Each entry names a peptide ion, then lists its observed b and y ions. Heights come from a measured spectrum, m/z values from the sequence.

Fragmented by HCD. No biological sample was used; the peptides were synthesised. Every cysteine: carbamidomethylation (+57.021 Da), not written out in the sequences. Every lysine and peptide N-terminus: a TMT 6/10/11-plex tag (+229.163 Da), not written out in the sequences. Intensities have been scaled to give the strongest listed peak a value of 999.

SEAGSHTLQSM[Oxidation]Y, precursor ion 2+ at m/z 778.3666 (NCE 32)
MZ=450.225|INT=999 <b7(2+)>;
MZ=570.796|INT=789 <b9(2+)>;
MZ=798.394|INT=519 <b6>;
MZ=661.335|INT=450 <b5>;
MZ=614.312|INT=430 <b10(2+)>;
MZ=899.442|INT=410 <b7>;
MZ=399.701|INT=390 <b6(2+)>;
MZ=506.767|INT=380 <b8(2+)>;
MZ=1012.526|INT=360 <b8>;
MZ=1140.585|INT=250 <b9>;
MZ=687.830|INT=170 <b11(2+)>;
MZ=329.117|INT=160 <y2>;
MZ=416.149|INT=140 <y3>;
MZ=574.303|INT=130 <b4>;
MZ=446.245|INT=100 <b2>;
MZ=517.282|INT=80 <b3>;
MZ=544.207|INT=70 <y4>;
MZ=657.291|INT=40 <y5>;
MZ=182.081|INT=30 <y1>;
MZ=317.202|INT=20 <b1>;
MZ=758.339|INT=20 <y6>;
MZ=895.398|INT=20 <y7>;
MZ=1227.617|INT=20 <b10>

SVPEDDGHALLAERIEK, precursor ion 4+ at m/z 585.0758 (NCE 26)
MZ=636.398|INT=999 <y9(2+)>;
MZ=600.879|INT=859 <y8(2+)>;
MZ=533.754|INT=619 <b8(2+)>;
MZ=489.294|INT=579 <y11(3+)>;
MZ=527.637|INT=529 <y12(3+)>;
MZ=569.272|INT=480 <b9(2+)>;
MZ=470.287|INT=310 <y10(3+)>;
MZ=544.337|INT=290 <y7(2+)>;
MZ=757.393|INT=270 <b5>;
MZ=487.795|INT=230 <y6(2+)>;
MZ=872.420|INT=230 <b6>;
MZ=929.441|INT=230 <b7>;
MZ=565.979|INT=220 <y13(3+)>;
MZ=625.814|INT=200 <b10(2+)>;
MZ=416.271|INT=180 <b2>;
MZ=642.366|INT=120 <b4>;
MZ=573.967|INT=90 <b14(3+)>;
MZ=704.927|INT=90 <y10(2+)>;
MZ=376.276|INT=80 <y1>;
MZ=682.356|INT=80 <b11(2+)>;
MZ=387.755|INT=70 <y4(2+)>;
MZ=717.875|INT=70 <b12(2+)>;
MZ=733.438|INT=40 <y11(2+)>;
MZ=505.318|INT=30 <y2>;
MZ=848.465|INT=30 <y13(2+)>

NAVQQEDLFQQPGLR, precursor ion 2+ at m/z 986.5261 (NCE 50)
MZ=344.213|INT=999 <b1>;
MZ=415.250|INT=639 <b2>;
MZ=514.319|INT=300 <b3>;
MZ=175.119|INT=260 <y1>;
MZ=642.377|INT=140 <b4>;
MZ=442.277|INT=130 <y4>;
MZ=1014.505|INT=70 <b7>;
MZ=288.203|INT=30 <y2>;
MZ=770.436|INT=30 <b5>;
MZ=899.478|INT=20 <b6>;
MZ=958.547|INT=20 <y8>

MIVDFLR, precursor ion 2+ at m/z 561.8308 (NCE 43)
MZ=175.119|INT=999 <y1>;
MZ=435.271|INT=649 <y3>;
MZ=688.390|INT=639 <b4>;
MZ=361.211|INT=420 <b1>;
MZ=474.295|INT=280 <b2>;
MZ=573.363|INT=100 <b3>;
MZ=835.459|INT=90 <b5>;
MZ=288.203|INT=70 <y2>;
MZ=762.451|INT=60 <y6>;
MZ=649.367|INT=40 <y5>;
MZ=550.298|INT=30 <y4>

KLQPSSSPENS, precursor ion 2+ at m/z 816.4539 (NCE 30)
MZ=706.911|INT=999 <b9(2+)>;
MZ=593.863|INT=979 <b7(2+)>;
MZ=763.933|INT=949 <b10(2+)>;
MZ=446.188|INT=909 <y4>;
MZ=828.571|INT=909 <b3>;
MZ=1186.720|INT=609 <b7>;
MZ=804.337|INT=440 <y8>;
MZ=550.347|INT=270 <b6(2+)>;
MZ=506.831|INT=200 <b5(2+)>;
MZ=700.512|INT=200 <b2>;
MZ=1099.688|INT=200 <b6>;
MZ=587.428|INT=190 <b1>;
MZ=220.093|INT=150 <y2>;
MZ=1012.656|INT=130 <b5>;
MZ=533.220|INT=120 <y5>;
MZ=1412.815|INT=70 <b9>;
MZ=349.135|INT=50 <y3>

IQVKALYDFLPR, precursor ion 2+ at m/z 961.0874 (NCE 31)
MZ=532.324|INT=999 <y4>;
MZ=1389.851|INT=669 <b8>;
MZ=825.505|INT=270 <b10(2+)>;
MZ=343.254|INT=170 <b1>;
MZ=789.964|INT=160 <y11(2+)>;
MZ=272.172|INT=150 <y2>;
MZ=768.963|INT=150 <b9(2+)>;
MZ=695.429|INT=120 <b8(2+)>;
MZ=1578.921|INT=120 <y11>;
MZ=471.313|INT=110 <b2>;
MZ=927.639|INT=110 <b4>;
MZ=1351.794|INT=110 <y9>;
MZ=994.536|INT=90 <y8>;
MZ=1650.003|INT=90 <b10>;
MZ=570.381|INT=70 <b3>;
MZ=998.676|INT=60 <b5>;
MZ=1111.760|INT=60 <b6>;
MZ=810.414|INT=50 <y6>;
MZ=1274.824|INT=50 <b7>;
MZ=1450.862|INT=50 <y10>;
MZ=175.119|INT=40 <y1>;
MZ=385.256|INT=40 <y3>;
MZ=725.935|INT=40 <y10(2+)>;
MZ=923.499|INT=40 <y7>;
MZ=1536.919|INT=40 <b9>;
MZ=647.351|INT=30 <y5>;
MZ=874.032|INT=30 <b11(2+)>

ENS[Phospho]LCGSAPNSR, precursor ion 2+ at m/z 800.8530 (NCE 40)
MZ=473.256|INT=999 <b2>;
MZ=359.213|INT=809 <b1>;
MZ=175.119|INT=599 <y1>;
MZ=688.337|INT=390 <y7>;
MZ=848.368|INT=370 <y8>;
MZ=961.452|INT=330 <y9>;
MZ=544.284|INT=260 <y5>;
MZ=262.151|INT=190 <y2>;
MZ=316.162|INT=130 <y6(2+)>;
MZ=631.316|INT=100 <y6>

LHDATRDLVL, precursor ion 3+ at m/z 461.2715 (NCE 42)
MZ=519.780|INT=999 <b7(2+)>;
MZ=343.254|INT=430 <b1>;
MZ=520.280|INT=390 <y9(2+)>;
MZ=240.660|INT=230 <b2(2+)>;
MZ=298.174|INT=180 <b3(2+)>;
MZ=132.102|INT=160 <y1>;
MZ=595.340|INT=160 <b3>;
MZ=462.267|INT=90 <b6(2+)>;
MZ=480.313|INT=90 <b2>;
MZ=333.692|INT=60 <b4(2+)>;
MZ=344.254|INT=50 <y3>;
MZ=576.322|INT=50 <b8(2+)>;
MZ=787.467|INT=50 <y7>;
MZ=666.377|INT=40 <b4>;
MZ=231.170|INT=30 <y2>;
MZ=716.430|INT=20 <y6>;
MZ=767.425|INT=20 <b5>;
MZ=902.494|INT=20 <y8>;
MZ=384.216|INT=10 <b5(2+)>;
MZ=615.382|INT=10 <y5>

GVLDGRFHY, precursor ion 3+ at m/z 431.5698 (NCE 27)
MZ=556.314|INT=999 <b8(2+)>;
MZ=614.371|INT=719 <b4>;
MZ=386.260|INT=669 <b2>;
MZ=340.169|INT=659 <y5(2+)>;
MZ=794.358|INT=400 <y6>;
MZ=414.250|INT=350 <b6(2+)>;
MZ=182.081|INT=330 <y1>;
MZ=487.785|INT=250 <b7(2+)>;
MZ=397.683|INT=160 <y6(2+)>;
MZ=499.344|INT=160 <b3>;
MZ=679.331|INT=100 <y5>;
MZ=287.192|INT=70 <b1>;
MZ=319.140|INT=60 <y2>;
MZ=907.442|INT=50 <y7>;
MZ=454.225|INT=20 <y7(2+)>

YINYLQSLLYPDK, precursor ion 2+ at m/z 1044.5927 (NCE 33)
MZ=588.355|INT=999 <y3>;
MZ=376.276|INT=689 <y1>;
MZ=751.419|INT=370 <y4>;
MZ=393.234|INT=300 <b1>;
MZ=783.424|INT=250 <b4>;
MZ=506.318|INT=210 <b2>;
MZ=620.361|INT=210 <b3>;
MZ=896.508|INT=210 <b5>;
MZ=1024.567|INT=190 <b6>;
MZ=864.503|INT=180 <y5>;
MZ=1337.767|INT=180 <b9>;
MZ=1064.619|INT=130 <y7>;
MZ=1111.599|INT=130 <b7>;
MZ=1224.683|INT=130 <b8>;
MZ=1500.830|INT=100 <b10>;
MZ=1192.677|INT=80 <y8>;
MZ=977.587|INT=70 <y6>;
MZ=1305.762|INT=50 <y9>;
MZ=491.303|INT=30 <y2>;
MZ=1468.825|INT=20 <y10>;
MZ=1582.868|INT=20 <y11>;
MZ=1712.910|INT=20 <b12>;
MZ=1695.952|INT=10 <y12>

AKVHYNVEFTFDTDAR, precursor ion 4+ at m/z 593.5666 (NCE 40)
MZ=447.800|INT=999 <b4(2+)>;
MZ=246.156|INT=619 <y2>;
MZ=586.353|INT=519 <b6(2+)>;
MZ=391.238|INT=470 <b6(3+)>;
MZ=379.270|INT=350 <b3(2+)>;
MZ=529.332|INT=200 <b5(2+)>;
MZ=462.231|INT=190 <y4>;
MZ=724.326|INT=180 <y6>;
MZ=577.258|INT=170 <y5>;
MZ=700.409|INT=160 <b8(2+)>;
MZ=825.374|INT=160 <y7>;
MZ=175.119|INT=150 <y1>;
MZ=972.442|INT=140 <y8>;
MZ=635.887|INT=110 <b7(2+)>;
MZ=298.869|INT=100 <b4(3+)>;
MZ=329.736|INT=80 <b2(2+)>;
MZ=424.261|INT=70 <b7(3+)>;
MZ=353.223|INT=60 <b5(3+)>;
MZ=1101.485|INT=50 <y9>;
MZ=361.183|INT=30 <y3>;
MZ=658.465|INT=30 <b2>;
MZ=757.534|INT=30 <b3>;
MZ=301.207|INT=20 <b1>;
MZ=467.275|INT=20 <b8(3+)>;
MZ=894.593|INT=20 <b4>;
MZ=773.943|INT=10 <b9(2+)>;
MZ=1200.553|INT=10 <y10>